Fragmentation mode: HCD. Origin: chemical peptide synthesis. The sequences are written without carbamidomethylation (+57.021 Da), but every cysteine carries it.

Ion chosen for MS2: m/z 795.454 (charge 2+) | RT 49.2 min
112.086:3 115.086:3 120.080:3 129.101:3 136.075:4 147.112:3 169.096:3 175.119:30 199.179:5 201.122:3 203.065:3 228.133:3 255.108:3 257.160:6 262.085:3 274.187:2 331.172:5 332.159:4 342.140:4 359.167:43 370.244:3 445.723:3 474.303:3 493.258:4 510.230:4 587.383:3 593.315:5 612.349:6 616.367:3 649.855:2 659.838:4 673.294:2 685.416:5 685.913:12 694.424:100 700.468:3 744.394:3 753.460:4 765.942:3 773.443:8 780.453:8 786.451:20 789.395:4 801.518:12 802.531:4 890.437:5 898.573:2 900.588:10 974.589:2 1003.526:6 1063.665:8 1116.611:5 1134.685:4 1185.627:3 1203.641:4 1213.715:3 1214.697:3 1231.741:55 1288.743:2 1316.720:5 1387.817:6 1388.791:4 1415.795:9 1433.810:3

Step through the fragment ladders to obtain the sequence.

Precursor at m/z 795.454 and 2+, hence neutral mass 1588.893 Da.

Reading the y ions from the C-terminus, with water plus a proton (19.018) as the start:
y1 175.119: +156.101 = R
y2 274.187: +99.068 = V
y4 474.303: +200.116 = tentatively L/I + S, or T + V, order unknown
y5 587.383: +113.080 = L/I
y6 700.468: +113.085 = L/I
y7 801.518: +101.050 = T
y8 900.588: +99.070 = V
y9 1063.665: +163.077 = Y
y10 1134.685: +71.020 = A
y11 1231.741: +97.056 = P
From: last y ion; to: whole peptide (MH+); difference: 358.16 = residues not identified by this step

b series, N-terminal end first, starting from the mass of a proton (1.007):
b2 203.065: +202.058 = tentatively A + M, or D + S, order unknown
b3 359.167: +156.102 = R
b(n) 789.395: +430.228 = residues not identified by this step
b(n) 890.437: +101.042 = T
b(n) 1003.526: +113.089 = L/I
b(n) 1116.611: +113.085 = L/I
b(n) 1203.641: +87.030 = S
b(n) 1316.720: +113.079 = L/I
b(n) 1415.795: +99.075 = V
The gap from the last b ion to the whole peptide (MH+, less water) is 156.10, which corresponds to R

Combined: [202.058]RPAYVTLLSLVR. These steps give only the mass of each gap. L stands for leucine or isoleucine, which have the same mass.

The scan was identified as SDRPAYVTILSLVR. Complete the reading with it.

202.058: SD, 202.059 by calculation
Total: 1588.894 Da calculated, 1588.893 Da from the precursor.

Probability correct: 99%
Fragment matches: 112.086 immonium R-NH3, 136.075 immonium Y, 169.096 internal-PA, 175.119 y1, 201.122 internal-VT, 203.065 b2, 257.160 y2-NH3, 274.187 y2, 331.172 a3, 332.159 internal-PAY, 342.140 b3-NH3, 359.167 b3, 370.244 y3-NH3, 445.723 b8(2+), 474.303 y4, 493.258 b9-H2O(2+), 510.230 b5-NH3, 587.383 y5, 593.315 b11-H2O(2+), 616.367 y11(2+), 649.855 b12-H2O(2+), 673.294 b6-NH3, 685.416 y12-H2O(2+), 685.913 y12-NH3(2+), 694.424 y12(2+), 700.468 y6, 786.451 p-H2O(2+), 789.395 b7, 801.518 y7, 890.437 b8, 900.588 y8, 1003.526 b9, 1063.665 y9, 1116.611 b10, 1134.685 y10, 1185.627 b11-H2O, 1203.641 b11, 1213.715 y11-H2O, 1214.697 y11-NH3, 1231.741 y11, 1316.720 b12, 1415.795 b13